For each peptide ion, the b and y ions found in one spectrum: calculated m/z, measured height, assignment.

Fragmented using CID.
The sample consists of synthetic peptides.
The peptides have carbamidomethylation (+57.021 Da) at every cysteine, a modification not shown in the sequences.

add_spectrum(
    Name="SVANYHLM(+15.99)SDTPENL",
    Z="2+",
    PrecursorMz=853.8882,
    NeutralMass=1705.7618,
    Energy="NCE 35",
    data={1575.674: (1, "b(14)"), 1520.669: (8, "y(13)"), 1461.631: (114, "b(13)"), 1449.631: (16, "y(12)"), 1335.589: (19, "y(11)"), 1332.589: (5, "b(12)"), 1235.536: (999, "b(11)"), 1172.525: (50, "y(10)"), 1134.488: (235, "b(10)"), 1035.466: (28, "y(9)"), 1019.461: (59, "b(9)"), 932.429: (211, "b(8)"), 922.382: (30, "y(8)"), 810.372: (6, "y(14)(2+)"), 788.341: (497, "b(14)(2+)"), 785.394: (46, "b(7)"), 775.347: (85, "y(7)"), 760.838: (115, "y(13)(2+)"), 731.319: (97, "b(13)(2+)"), 725.319: (44, "y(12)(2+)"), 688.315: (12, "y(6)"), 672.310: (41, "b(6)"), 668.298: (3, "y(11)(2+)"), 666.798: (16, "b(12)(2+)"), 618.272: (12, "b(11)(2+)"), 573.288: (132, "y(5)"), 567.748: (1, "b(10)(2+)"), 535.251: (14, "b(5)"), 510.234: (3, "b(9)(2+)"), 472.240: (537, "y(4)"), 393.201: (1, "b(7)(2+)"), 375.187: (6, "y(3)"), 372.188: (7, "b(4)"), 258.145: (3, "b(3)"), 246.145: (15, "y(2)")}
)

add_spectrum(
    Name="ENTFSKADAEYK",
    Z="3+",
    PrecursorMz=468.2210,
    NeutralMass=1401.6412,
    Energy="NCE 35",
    data={1058.515: (1, "y(9)"), 778.373: (1, "b(7)"), 707.336: (1, "b(6)"), 696.320: (14, "y(6)"), 637.307: (3, "y(11)(2+)"), 628.775: (1, "b(11)(2+)"), 625.283: (55, "y(5)"), 580.285: (72, "y(10)(2+)"), 579.241: (5, "b(5)"), 547.243: (11, "b(10)(2+)"), 529.761: (69, "y(9)(2+)"), 510.256: (24, "y(4)"), 492.209: (2, "b(4)"), 482.722: (1, "b(9)(2+)"), 456.227: (999, "y(8)(2+)"), 447.204: (15, "b(8)(2+)"), 439.219: (14, "y(3)"), 412.711: (91, "y(7)(2+)"), 389.690: (1, "b(7)(2+)"), 354.172: (1, "b(6)(2+)"), 348.664: (9, "y(6)(2+)"), 345.140: (17, "b(3)"), 313.145: (15, "y(5)(2+)"), 310.176: (18, "y(2)"), 255.632: (6, "y(4)(2+)"), 244.093: (2, "b(2)"), 147.113: (1, "y(1)")}
)

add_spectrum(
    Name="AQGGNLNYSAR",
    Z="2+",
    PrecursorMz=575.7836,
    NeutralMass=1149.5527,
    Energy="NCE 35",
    data={1079.523: (1, "y(10)"), 976.448: (15, "b(10)"), 951.464: (999, "y(9)"), 905.411: (15, "b(9)"), 894.443: (104, "y(8)"), 837.421: (71, "y(7)"), 818.379: (43, "b(8)"), 723.378: (156, "y(6)"), 655.316: (34, "b(7)"), 610.294: (362, "y(5)"), 541.273: (102, "b(6)"), 540.265: (94, "y(10)(2+)"), 496.251: (201, "y(4)"), 476.236: (38, "y(9)(2+)"), 447.725: (3, "y(8)(2+)"), 428.189: (32, "b(5)"), 419.214: (5, "y(7)(2+)"), 362.193: (1, "y(6)(2+)"), 333.188: (184, "y(3)"), 314.146: (17, "b(4)"), 257.124: (29, "b(3)"), 246.156: (48, "y(2)"), 200.103: (154, "b(2)"), 175.119: (20, "y(1)")}
)